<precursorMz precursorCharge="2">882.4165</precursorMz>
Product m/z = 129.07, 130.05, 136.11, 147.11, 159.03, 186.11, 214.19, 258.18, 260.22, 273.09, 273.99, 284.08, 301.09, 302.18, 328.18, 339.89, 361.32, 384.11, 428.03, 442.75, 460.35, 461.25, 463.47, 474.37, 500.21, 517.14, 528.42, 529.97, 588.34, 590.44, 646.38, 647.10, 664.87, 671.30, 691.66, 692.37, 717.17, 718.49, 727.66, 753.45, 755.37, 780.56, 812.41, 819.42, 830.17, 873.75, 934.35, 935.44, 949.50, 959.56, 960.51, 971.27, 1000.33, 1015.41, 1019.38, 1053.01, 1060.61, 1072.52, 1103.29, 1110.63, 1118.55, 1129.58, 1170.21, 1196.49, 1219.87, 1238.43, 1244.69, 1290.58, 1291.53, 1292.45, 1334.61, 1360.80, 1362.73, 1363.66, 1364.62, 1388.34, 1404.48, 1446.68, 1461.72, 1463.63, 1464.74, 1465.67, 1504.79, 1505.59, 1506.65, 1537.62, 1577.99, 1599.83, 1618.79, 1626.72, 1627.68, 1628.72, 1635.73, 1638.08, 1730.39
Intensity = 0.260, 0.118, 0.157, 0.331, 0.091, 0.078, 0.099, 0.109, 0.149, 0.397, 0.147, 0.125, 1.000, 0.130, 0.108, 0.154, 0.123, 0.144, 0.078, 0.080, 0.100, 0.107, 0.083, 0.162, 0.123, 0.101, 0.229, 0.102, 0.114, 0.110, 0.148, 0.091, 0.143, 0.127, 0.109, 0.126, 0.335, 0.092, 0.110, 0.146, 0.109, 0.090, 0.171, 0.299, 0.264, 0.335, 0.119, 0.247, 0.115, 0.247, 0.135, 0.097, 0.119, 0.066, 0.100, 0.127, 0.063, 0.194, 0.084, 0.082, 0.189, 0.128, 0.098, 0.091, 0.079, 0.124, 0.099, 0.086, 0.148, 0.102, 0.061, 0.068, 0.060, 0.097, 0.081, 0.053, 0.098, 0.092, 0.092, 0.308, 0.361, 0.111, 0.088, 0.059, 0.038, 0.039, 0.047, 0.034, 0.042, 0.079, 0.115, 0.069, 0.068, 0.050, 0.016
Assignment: HYTDEAIETDDLTIK, 99%
Monoisotopic mass: 1762.8261 Da
Mass error: -4.4 ppm
Backbone bonds with an ion: 14 of 14
Neutral mass: 1762.818 Da
Residues whose order the peaks leave open: none
Annotated peaks: 129.07 is y1-18, 136.11 is Y immonium, 147.11 is y1, 260.22 is y2, 273.09 is a2, 301.09 is b2, 361.32 is y3, 384.11 is b3-18, 474.37 is y4, 517.14 is b4, 588.34 is b10^2, 646.38 is b5, 717.17 is b6, 812.41 is b7-18, 830.17 is b7, 873.75 is precursor-18^2, 934.35 is y8, 959.56 is b8, 960.51 is b8 13C, 1060.61 is b9, 1118.55 is y10, 1290.58 is b11, 1362.73 is y12, 1446.68 is y13-17, 1463.63 is y13, 1504.79 is b13, 1599.83 is b14-18, 1626.72 is y14

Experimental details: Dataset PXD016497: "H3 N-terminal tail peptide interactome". Species of origin: Xenopus laevis. Sample details: material: egg extract; extract: biotinylated H3.3 N-terminal tail peptide pull-down, streptavidin beads. The peptides result from digestion with trypsin. The instrument was Orbitrap Fusion, and the fragmentation method was HCD. Fragment m/z values are accurate only to about 0.5.